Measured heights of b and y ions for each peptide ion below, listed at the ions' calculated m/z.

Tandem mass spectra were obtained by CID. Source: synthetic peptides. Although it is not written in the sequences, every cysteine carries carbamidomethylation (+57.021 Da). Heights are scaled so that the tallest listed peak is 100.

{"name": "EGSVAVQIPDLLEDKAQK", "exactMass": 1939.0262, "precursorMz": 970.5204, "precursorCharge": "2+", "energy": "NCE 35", "mz_values": [1793.928, 1753.969, 1666.937, 1665.869, 1594.832, 1567.869, 1496.832, 1466.737, 1397.763, 1351.710, 1269.705, 1222.668, 1156.621, 1109.584, 1059.568, 996.500, 944.541, 897.468, 881.473, 877.488, 833.972, 831.457, 784.438, 784.420, 748.920, 718.373, 699.385, 671.336, 635.356, 589.330, 578.814, 543.277, 474.303, 444.209, 373.172, 346.208], "intensity_values": [1, 1, 1, 1, 1, 2, 8, 3, 17, 1, 22, 2, 100, 2, 4, 3, 21, 3, 2, 3, 3, 5, 21, 21, 7, 5, 1, 4, 3, 5, 3, 3, 6, 3, 1, 2], "label": ["b17", "y16", "y15", "b16", "b15", "y14", "y13", "b14", "y12", "b13", "y11", "b12", "y10", "b11", "y9", "b10", "y8", "b17++", "b9", "y16++", "y15++", "y7", "y14++", "b8", "y13++", "y6", "y12++", "b7", "y11++", "y5", "y10++", "b6", "y4", "b5", "b4", "y3"]}

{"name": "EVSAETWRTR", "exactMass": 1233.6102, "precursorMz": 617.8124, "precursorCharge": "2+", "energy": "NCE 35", "mz_values": [1105.575, 1060.506, 1006.506, 959.458, 919.474, 848.437, 803.357, 719.395, 618.347, 553.291, 530.757, 516.230, 503.757, 480.233, 460.241, 432.268, 424.722, 387.187, 360.201, 316.150, 276.167, 229.118, 175.119], "intensity_values": [4, 14, 7, 11, 3, 6, 1, 17, 1, 100, 2, 3, 36, 2, 8, 3, 3, 3, 34, 2, 11, 4, 2], "label": ["y9", "b9", "y8", "b8", "y7", "y6", "b7", "y5", "y4", "y9++", "b9++", "b5", "y8++", "b8++", "y7++", "y3", "y6++", "b4", "y5++", "b3", "y2", "b2", "y1"]}

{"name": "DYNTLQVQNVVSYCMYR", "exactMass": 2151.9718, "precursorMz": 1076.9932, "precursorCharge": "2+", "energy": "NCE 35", "mz_values": [1978.867, 1815.804, 1760.846, 1684.764, 1659.798, 1546.714, 1524.733, 1418.656, 1361.670, 1319.587, 1274.638, 1191.529, 1175.569, 1019.480, 978.417, 962.458, 937.948, 879.349, 834.399, 830.403, 792.317, 773.861, 735.331, 660.297, 629.253, 607.272, 539.246, 494.188, 469.223, 393.140, 338.182], "intensity_values": [2, 3, 2, 3, 4, 26, 10, 22, 6, 41, 32, 28, 30, 2, 41, 7, 2, 100, 18, 1, 23, 1, 6, 1, 43, 7, 1, 5, 6, 1, 2], "label": ["b16", "b15", "y14", "b14", "y13", "y12", "b13", "y11", "b12", "y10", "b11", "y9", "b10", "y16++", "y7", "b8", "y15++", "y6", "b7", "y13++", "y5", "y12++", "b6", "y10++", "y4", "b5", "y8++", "b4", "y3", "b3", "y2"]}

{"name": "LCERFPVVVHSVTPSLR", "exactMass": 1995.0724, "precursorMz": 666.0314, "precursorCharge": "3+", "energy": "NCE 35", "mz_values": [1290.753, 1193.700, 1100.592, 1094.632, 1001.524, 995.563, 942.001, 911.488, 902.455, 896.495, 861.986, 854.946, 811.430, 803.387, 797.465, 762.903, 759.436, 719.414, 712.379, 706.334, 672.404, 645.880, 619.329, 573.336, 559.266, 550.800, 501.266, 498.285, 472.288, 451.731, 448.751, 403.165, 402.197, 380.222, 375.235, 353.671, 336.706, 288.203, 287.171, 280.136, 274.122], "intensity_values": [1, 1, 63, 1, 35, 3, 5, 6, 16, 39, 6, 3, 1, 2, 3, 13, 100, 3, 11, 5, 59, 15, 56, 49, 6, 15, 20, 6, 20, 8, 40, 1, 1, 2, 1, 1, 1, 2, 1, 1, 2], "label": ["y12", "y11", "b9", "y10", "b8", "y9", "y16++", "b16++", "b7", "y8", "y15++", "b15++", "b14++", "b6", "y14++", "b13++", "y7", "y13++", "b12++", "b5", "y6", "y12++", "b10++", "y5", "b4", "b9++", "b8++", "y9++", "y4", "b7++", "y8++", "b3", "b6++", "y7++", "y3", "b5++", "y6++", "y2", "y5++", "b4++", "b2"]}

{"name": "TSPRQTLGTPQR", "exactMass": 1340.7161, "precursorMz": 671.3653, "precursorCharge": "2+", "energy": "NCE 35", "mz_values": [1240.676, 1167.612, 1153.644, 1056.591, 1039.553, 942.500, 900.490, 841.453, 784.431, 772.431, 671.383, 671.347, 620.841, 584.309, 577.325, 570.299, 558.299, 528.799, 520.280, 501.278, 471.754, 442.241, 421.230, 400.230, 336.195, 336.177, 303.178, 286.140, 189.087], "intensity_values": [1, 51, 1, 2, 10, 100, 71, 17, 22, 37, 1, 1, 18, 4, 85, 11, 50, 4, 12, 12, 2, 22, 1, 43, 1, 1, 2, 5, 1], "label": ["y11", "b11", "y10", "y9", "b10", "b9", "y8", "b8", "b7", "y7", "y6", "b6", "y11++", "b11++", "y10++", "b5", "y5", "y9++", "b10++", "y4", "b9++", "b4", "b8++", "y3", "y6++", "b6++", "y2", "b3", "b2"]}

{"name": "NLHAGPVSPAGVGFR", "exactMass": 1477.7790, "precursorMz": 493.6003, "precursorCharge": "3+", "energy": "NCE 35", "mz_values": [1001.516, 986.542, 944.495, 889.489, 873.458, 790.421, 776.405, 703.389, 689.373, 652.841, 626.333, 606.336, 590.305, 579.307, 557.804, 550.796, 535.299, 522.285, 501.262, 478.277, 472.751, 437.233, 436.230, 395.714, 388.706, 379.209, 365.193, 352.198, 345.190, 322.187, 303.672, 295.656, 268.153, 247.130, 239.642, 228.134, 190.108, 183.100, 175.119], "intensity_values": [1, 1, 1, 1, 1, 3, 33, 16, 12, 1, 2, 6, 1, 3, 1, 19, 19, 1, 1, 4, 26, 6, 1, 24, 18, 15, 1, 100, 3, 2, 1, 1, 1, 1, 1, 1, 1, 1, 1], "label": ["b11", "y10", "b10", "y9", "b9", "y8", "b8", "y7", "b7", "b14++", "y13++", "y6", "b6", "b13++", "y12++", "b12++", "y5", "y11++", "b11++", "y4", "b10++", "b9++", "b4", "y8++", "b8++", "y3", "b3", "y7++", "b7++", "y2", "y6++", "b6++", "y5++", "b5++", "y4++", "b2", "y3++", "b3++", "y1"]}

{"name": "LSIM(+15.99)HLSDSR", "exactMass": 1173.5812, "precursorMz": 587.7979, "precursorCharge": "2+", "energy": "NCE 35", "mz_values": [1061.504, 1000.477, 974.472, 913.445, 861.388, 798.418, 714.353, 711.386, 598.302, 577.294, 531.256, 500.742, 487.740, 464.210, 461.243, 457.226, 431.198, 399.713, 377.178, 357.680, 356.197, 314.207, 289.151, 262.151, 201.123, 175.119], "intensity_values": [1, 1, 3, 83, 13, 5, 36, 15, 5, 14, 20, 1, 25, 22, 4, 1, 9, 5, 3, 7, 1, 1, 1, 100, 1, 2], "label": ["y9", "b9", "y8", "b8", "y7", "b7", "y6", "b6", "b5", "y5", "y9++", "b9++", "y8++", "y4", "b4", "b8++", "y7++", "b7++", "y3", "y6++", "b6++", "b3", "y5++", "y2", "b2", "y1"]}

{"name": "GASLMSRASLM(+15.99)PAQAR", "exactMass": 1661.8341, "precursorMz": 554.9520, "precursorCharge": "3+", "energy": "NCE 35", "mz_values": [1334.667, 1121.544, 974.509, 960.493, 889.456, 861.425, 803.414, 802.424, 774.393, 767.895, 744.869, 724.379, 709.350, 703.356, 689.340, 667.837, 645.321, 609.802, 602.317, 561.276, 547.254, 542.305, 487.758, 480.750, 460.222, 445.252, 445.232, 431.216, 401.716, 374.215, 352.181, 345.174, 329.182, 271.656, 246.156, 223.130, 216.098, 187.611, 175.119], "intensity_values": [1, 3, 4, 2, 2, 6, 6, 3, 12, 16, 7, 17, 33, 7, 19, 68, 5, 5, 42, 3, 6, 93, 100, 13, 13, 13, 13, 5, 7, 4, 2, 11, 6, 5, 10, 2, 6, 2, 3], "label": ["y12", "b11", "b10", "y9", "y8", "b9", "y15++", "y7", "b8", "y14++", "b15++", "y13++", "b14++", "b7", "y6", "y12++", "b13++", "b12++", "y11++", "b11++", "b6", "y5", "b10++", "y9++", "b5", "y4", "y8++", "b9++", "y7++", "y3", "b7++", "y6++", "b4", "y5++", "y2", "y4++", "b3", "y3++", "y1"]}

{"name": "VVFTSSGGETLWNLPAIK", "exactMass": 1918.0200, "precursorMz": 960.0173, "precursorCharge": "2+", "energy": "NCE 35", "mz_values": [1772.922, 1720.891, 1659.838, 1588.801, 1573.822, 1491.748, 1472.774, 1385.742, 1378.664, 1298.710, 1264.621, 1241.689, 1184.667, 1078.542, 1055.625, 965.457, 954.577, 910.483, 864.410, 860.949, 841.493, 787.415, 735.367, 693.375, 678.346, 655.414, 621.348, 621.324, 592.837, 541.371, 534.292, 528.316, 447.260, 428.287, 346.213, 331.234], "intensity_values": [11, 1, 2, 1, 4, 74, 8, 15, 7, 20, 18, 13, 7, 19, 29, 1, 2, 5, 16, 35, 61, 5, 3, 1, 4, 37, 4, 4, 1, 15, 4, 1, 4, 100, 1, 4], "label": ["b17", "y16", "b16", "b15", "y15", "b14", "y14", "y13", "b13", "y12", "b12", "y11", "y10", "b11", "y9", "b10", "y8", "y17++", "b9", "y16++", "y7", "y15++", "b8", "y13++", "b7", "y6", "y11++", "b6", "y10++", "y5", "b5", "y9++", "b4", "y4", "b3", "y3"]}

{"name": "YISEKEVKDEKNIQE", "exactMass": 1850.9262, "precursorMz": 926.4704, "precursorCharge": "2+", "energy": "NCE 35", "mz_values": [1576.822, 1575.786, 1488.754, 1463.738, 1359.711, 1349.695, 1231.616, 1221.600, 1102.574, 1092.557, 1003.505, 977.530, 875.411, 852.944, 849.435, 844.939, 788.914, 760.384, 750.367, 744.881, 732.372, 680.359, 675.351, 631.341, 621.324, 616.312, 611.304, 503.246, 502.256, 493.229, 489.269, 438.209, 425.221, 389.203, 364.187, 277.155, 276.119], "intensity_values": [19, 4, 1, 5, 7, 17, 16, 15, 18, 23, 23, 10, 23, 100, 28, 24, 64, 25, 15, 3, 10, 6, 4, 10, 4, 1, 1, 2, 1, 4, 1, 1, 1, 2, 2, 2, 2], "label": ["b13", "y13", "y12", "b12", "y11", "b11", "y10", "b10", "y9", "b9", "y8", "b8", "y7", "b14++", "b7", "y14++", "b13++", "y6", "b6", "y12++", "b12++", "y11++", "b11++", "y5", "b5", "y10++", "b10++", "y4", "y8++", "b4", "b8++", "y7++", "b7++", "y3", "b3", "b2", "y2"]}

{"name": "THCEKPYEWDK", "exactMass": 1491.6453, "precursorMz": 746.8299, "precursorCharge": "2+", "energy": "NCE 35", "mz_values": [1391.605, 1346.547, 1254.546, 1231.520, 1094.515, 1045.441, 965.473, 916.398, 837.378, 753.335, 740.325, 696.306, 673.777, 656.282, 627.777, 616.264, 577.262, 528.187, 523.224, 483.240, 448.219, 419.193, 399.145, 377.171, 262.140, 239.114], "intensity_values": [1, 18, 100, 18, 30, 34, 35, 9, 92, 1, 3, 43, 77, 24, 43, 8, 9, 27, 4, 1, 26, 2, 18, 1, 8, 31], "label": ["y10", "b10", "y9", "b9", "y8", "b8", "y7", "b7", "y6", "b6", "y5", "y10++", "b10++", "b5", "y9++", "b9++", "y4", "b4", "b8++", "y7++", "y3", "y6++", "b3", "b6++", "y2", "b2"]}